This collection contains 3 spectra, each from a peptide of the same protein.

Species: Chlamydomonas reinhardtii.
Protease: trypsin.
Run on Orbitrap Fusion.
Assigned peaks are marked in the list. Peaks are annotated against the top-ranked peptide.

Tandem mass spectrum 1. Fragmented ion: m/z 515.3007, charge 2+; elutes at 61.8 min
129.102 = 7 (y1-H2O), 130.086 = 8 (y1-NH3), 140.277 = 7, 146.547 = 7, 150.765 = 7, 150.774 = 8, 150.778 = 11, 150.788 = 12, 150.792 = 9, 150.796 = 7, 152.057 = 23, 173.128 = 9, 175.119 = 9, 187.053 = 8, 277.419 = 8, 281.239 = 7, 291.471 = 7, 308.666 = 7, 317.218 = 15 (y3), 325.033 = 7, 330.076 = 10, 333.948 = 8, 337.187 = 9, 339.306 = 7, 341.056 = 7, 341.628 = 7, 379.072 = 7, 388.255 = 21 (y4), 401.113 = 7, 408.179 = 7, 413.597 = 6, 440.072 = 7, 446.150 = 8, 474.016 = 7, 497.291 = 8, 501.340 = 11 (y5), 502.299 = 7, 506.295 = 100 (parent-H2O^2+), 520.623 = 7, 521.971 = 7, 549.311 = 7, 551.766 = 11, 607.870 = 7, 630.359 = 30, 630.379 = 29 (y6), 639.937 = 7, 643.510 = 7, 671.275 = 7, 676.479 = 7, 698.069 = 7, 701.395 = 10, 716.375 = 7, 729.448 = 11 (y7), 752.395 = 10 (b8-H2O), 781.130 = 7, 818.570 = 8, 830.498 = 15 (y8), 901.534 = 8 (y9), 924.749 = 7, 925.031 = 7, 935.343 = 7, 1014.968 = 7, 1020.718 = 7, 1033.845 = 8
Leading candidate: QATVELAGIK, confident, 99%

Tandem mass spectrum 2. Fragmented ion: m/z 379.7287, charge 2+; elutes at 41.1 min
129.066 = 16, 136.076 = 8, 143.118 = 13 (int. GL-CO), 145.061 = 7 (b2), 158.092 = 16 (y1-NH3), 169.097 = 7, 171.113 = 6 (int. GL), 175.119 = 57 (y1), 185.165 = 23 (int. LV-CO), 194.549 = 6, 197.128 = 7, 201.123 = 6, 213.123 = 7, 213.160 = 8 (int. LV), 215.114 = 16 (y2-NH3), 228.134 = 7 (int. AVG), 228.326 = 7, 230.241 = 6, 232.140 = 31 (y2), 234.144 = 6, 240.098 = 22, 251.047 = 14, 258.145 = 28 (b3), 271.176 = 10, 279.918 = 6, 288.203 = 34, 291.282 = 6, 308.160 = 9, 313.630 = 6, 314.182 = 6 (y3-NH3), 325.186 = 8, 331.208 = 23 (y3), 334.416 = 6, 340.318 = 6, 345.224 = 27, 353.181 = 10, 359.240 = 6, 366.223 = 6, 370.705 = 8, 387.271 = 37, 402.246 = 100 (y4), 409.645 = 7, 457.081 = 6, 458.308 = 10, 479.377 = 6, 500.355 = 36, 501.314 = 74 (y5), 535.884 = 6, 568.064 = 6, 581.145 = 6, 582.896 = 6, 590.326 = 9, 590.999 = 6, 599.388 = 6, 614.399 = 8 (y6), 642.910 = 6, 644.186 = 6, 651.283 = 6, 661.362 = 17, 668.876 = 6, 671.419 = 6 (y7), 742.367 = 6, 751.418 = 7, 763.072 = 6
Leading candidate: SGLVAVGR, confident, 99%

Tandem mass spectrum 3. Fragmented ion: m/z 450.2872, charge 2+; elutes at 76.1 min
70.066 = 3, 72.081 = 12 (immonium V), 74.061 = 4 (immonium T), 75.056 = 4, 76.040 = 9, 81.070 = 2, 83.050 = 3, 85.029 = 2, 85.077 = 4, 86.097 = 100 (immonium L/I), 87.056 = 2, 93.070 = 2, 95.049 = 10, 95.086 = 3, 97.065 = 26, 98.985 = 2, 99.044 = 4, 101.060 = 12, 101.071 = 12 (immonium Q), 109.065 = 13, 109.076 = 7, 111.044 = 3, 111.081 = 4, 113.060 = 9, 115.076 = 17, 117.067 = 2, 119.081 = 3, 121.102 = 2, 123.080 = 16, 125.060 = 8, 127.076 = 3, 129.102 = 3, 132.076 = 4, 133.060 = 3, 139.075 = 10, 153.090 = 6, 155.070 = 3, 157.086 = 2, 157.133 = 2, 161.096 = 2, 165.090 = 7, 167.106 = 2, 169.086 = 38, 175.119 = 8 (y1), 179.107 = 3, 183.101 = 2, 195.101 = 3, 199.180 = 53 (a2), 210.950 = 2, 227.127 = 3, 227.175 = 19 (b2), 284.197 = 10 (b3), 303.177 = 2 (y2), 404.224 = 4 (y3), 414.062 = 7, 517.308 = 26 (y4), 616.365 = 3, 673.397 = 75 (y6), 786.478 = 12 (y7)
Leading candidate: LLGVLTQR, confident, 99%

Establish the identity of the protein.
DNA damage-binding protein 1 (CHLRE_10g432000v5, A0A2K3D9X5).

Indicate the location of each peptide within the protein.
QATVELAGIK (455-464), SGLVAVGR (631-638), LLGVLTQR (828-835).

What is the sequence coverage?
They cover 2% of the protein, 26 of its 1242 residues.